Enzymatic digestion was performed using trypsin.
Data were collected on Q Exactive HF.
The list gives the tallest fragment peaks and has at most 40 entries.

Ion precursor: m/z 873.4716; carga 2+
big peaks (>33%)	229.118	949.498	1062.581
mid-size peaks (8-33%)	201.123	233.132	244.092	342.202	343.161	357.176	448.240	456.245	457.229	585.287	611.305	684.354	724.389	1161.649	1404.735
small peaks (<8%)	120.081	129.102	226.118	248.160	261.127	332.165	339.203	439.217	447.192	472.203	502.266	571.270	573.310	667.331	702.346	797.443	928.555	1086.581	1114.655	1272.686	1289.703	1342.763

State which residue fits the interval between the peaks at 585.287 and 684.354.
The two peaks differ by 99.067; this matches valine (V), residue mass 99.068.

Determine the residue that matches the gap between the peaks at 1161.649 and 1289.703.
The distance between the peaks is 128.054, which fits the residue mass of glutamine (Q), 128.059.

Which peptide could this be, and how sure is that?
{"DLLDQVLPQLYAETK": "99%"}

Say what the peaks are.
129.10 -> y1-H2O, 201.12 -> a2, 226.12 -> PQ internal, 229.12 -> b2, 244.09 -> DQ internal, 248.16 -> y2, 339.20 -> LPQ internal, 342.20 -> b3, 343.16 -> DQV internal, 357.18 -> LDQ internal, 439.22 -> b4-H2O, 448.24 -> y4, 456.25 -> LDQV internal, 457.23 -> b4, 502.27 -> PQLY internal, 585.29 -> b5, 611.31 -> y5, 667.33 -> b6-NH3, 684.35 -> b6, 702.35 -> PQLYAE internal, 724.39 -> y6, 797.44 -> b7, 949.50 -> y8, 1062.58 -> y9, 1161.65 -> y10, 1272.69 -> y11-NH3, 1289.70 -> y11, 1404.74 -> y12